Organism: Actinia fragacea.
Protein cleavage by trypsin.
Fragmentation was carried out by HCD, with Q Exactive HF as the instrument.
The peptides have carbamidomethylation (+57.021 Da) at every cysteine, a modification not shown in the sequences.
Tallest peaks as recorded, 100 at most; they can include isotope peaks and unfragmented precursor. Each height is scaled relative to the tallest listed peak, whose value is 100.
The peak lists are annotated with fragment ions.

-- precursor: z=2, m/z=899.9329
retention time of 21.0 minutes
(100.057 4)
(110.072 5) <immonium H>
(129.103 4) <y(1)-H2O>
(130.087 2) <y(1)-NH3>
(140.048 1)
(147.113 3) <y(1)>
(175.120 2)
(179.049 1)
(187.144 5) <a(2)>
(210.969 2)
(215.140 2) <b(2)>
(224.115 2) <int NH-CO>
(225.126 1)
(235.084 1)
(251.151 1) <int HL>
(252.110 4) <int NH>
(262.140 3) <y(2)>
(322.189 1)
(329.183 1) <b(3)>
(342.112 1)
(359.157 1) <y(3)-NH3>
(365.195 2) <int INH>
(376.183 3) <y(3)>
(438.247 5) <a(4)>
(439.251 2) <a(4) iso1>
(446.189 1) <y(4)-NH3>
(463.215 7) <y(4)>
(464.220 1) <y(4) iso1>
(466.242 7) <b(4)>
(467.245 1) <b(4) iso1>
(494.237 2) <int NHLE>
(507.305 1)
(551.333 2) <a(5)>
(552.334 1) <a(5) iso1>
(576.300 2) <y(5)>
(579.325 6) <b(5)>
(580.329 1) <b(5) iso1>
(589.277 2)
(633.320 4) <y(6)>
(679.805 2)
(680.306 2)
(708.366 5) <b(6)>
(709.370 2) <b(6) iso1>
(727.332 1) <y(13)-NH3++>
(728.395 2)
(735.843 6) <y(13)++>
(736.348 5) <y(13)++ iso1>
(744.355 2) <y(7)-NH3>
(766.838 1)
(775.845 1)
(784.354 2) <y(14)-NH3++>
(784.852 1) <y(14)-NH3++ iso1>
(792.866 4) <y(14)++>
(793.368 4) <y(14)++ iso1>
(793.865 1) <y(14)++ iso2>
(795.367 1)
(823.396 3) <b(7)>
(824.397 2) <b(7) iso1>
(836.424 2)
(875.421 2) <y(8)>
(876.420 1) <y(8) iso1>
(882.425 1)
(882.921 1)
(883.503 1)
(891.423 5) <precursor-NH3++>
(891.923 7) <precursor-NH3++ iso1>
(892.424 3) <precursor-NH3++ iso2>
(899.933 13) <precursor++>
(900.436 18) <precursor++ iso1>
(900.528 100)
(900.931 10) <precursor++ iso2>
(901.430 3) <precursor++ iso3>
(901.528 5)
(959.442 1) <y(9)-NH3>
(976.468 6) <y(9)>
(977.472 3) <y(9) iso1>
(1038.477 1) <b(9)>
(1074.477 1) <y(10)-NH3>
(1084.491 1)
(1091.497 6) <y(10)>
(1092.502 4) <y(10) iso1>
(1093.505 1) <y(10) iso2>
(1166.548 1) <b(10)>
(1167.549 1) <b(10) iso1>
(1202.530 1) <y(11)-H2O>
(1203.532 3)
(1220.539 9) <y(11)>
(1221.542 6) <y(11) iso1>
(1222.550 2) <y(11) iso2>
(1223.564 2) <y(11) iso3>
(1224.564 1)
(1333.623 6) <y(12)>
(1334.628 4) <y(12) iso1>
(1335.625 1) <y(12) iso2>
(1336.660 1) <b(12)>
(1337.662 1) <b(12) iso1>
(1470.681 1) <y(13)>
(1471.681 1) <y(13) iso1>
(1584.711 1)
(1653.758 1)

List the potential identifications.
TINHLEN[+0.9840]TNQGLSNDK (confidence 99%)